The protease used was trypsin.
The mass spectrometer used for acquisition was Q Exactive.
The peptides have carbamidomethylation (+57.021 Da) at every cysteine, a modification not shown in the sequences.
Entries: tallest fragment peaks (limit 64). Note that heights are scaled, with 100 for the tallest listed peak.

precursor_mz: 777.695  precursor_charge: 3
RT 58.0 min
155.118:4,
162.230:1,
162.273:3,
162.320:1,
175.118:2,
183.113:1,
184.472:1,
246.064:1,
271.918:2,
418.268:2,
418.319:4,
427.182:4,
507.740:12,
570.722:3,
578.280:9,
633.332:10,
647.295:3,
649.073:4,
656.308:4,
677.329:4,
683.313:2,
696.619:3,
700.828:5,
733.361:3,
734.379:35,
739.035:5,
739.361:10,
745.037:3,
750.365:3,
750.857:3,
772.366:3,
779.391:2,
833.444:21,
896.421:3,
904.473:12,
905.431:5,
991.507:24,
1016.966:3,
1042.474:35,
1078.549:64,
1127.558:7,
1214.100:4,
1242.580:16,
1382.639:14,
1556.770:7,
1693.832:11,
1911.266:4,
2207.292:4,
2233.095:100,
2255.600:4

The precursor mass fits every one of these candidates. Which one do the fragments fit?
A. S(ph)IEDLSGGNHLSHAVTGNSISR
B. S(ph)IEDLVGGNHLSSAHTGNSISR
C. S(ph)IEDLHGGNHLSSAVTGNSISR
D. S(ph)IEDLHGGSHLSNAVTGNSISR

C
Count of matched b and y ions: 6 for A, 4 for B, 10 for C and 7 for D.

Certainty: very strong
Peaks accounted for: [(1078.549, "y11"), (1042.474, "b10-98"), (734.379, "y7"), (991.507, "y10"), (833.444, "y8"), (1242.580, "b12-98"), (904.473, "y9"), (1693.832, "y17"), (633.332, "y6"), (578.280, "b11-98(2+)"), (1556.770, "y16"), (700.828, "b14-98(2+)"), (677.329, "b6-98"), (427.182, "b4-98"), (745.037, "parent-98(3+)"), (570.722, "b10(2+)"), (750.365, "b15-98(2+)"), (175.118, "y1"), (183.113, "b2-98")]